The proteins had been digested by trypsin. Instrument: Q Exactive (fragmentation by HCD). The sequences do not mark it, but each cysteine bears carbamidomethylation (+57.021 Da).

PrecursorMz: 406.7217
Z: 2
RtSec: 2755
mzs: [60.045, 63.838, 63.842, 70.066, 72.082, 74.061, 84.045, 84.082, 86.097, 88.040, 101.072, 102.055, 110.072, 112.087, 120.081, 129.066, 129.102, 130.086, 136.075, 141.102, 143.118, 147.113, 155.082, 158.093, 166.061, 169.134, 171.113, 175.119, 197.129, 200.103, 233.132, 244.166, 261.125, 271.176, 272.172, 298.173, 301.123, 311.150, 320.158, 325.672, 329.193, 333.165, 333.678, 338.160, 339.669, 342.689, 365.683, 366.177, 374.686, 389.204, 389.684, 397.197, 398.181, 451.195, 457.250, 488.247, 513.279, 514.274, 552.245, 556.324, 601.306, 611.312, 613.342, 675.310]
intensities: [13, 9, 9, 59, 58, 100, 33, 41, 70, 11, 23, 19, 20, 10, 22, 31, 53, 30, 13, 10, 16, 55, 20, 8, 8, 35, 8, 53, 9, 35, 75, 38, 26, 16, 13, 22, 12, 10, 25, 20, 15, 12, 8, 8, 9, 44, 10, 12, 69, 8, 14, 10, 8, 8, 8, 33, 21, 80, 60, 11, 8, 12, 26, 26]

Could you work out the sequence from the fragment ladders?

The uncharged mass of the precursor at m/z 406.7217 (2+) is 811.429 Da.

y ions read from the C-terminal end; the starting point is water plus a proton (19.018):
y1 175.119: +156.101 = R
y2 272.172: +97.053 = P
y3 329.193: +57.021 = G
y4 457.250: +128.057 = Q
y5 514.274: +57.024 = G
y6 613.342: +99.068 = V
Difference between MH+ and the last y ion: 199.09 = a gap consistent with A + Q

Here is the b series, read from the N-terminus and starting from a proton (1.007):
b? 129.066: +128.059 = a gap consistent with Q, or A + G
b? 200.103: +71.037 = A

The steps fix {128.059}AVGQGPR, where a mass stands for residues that they leave open.

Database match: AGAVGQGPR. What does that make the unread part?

AG weighs 128.059, for the gap of 128.059.
Calculated mass 811.430 Da; observed 811.429 Da.

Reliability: 0.99
Fragment assignments: 70.066 -> immonium P; 72.082 -> immonium V; 84.045 -> immonium Q-NH3; 101.072 -> a2; 112.087 -> immonium R-NH3; 129.066 -> b2; 158.093 -> y1-NH3; 175.119 -> y1; 200.103 -> b3; 272.172 -> y2; 329.193 -> y3; 342.689 -> y7^2; 457.250 -> y4; 514.274 -> y5; 613.342 -> y6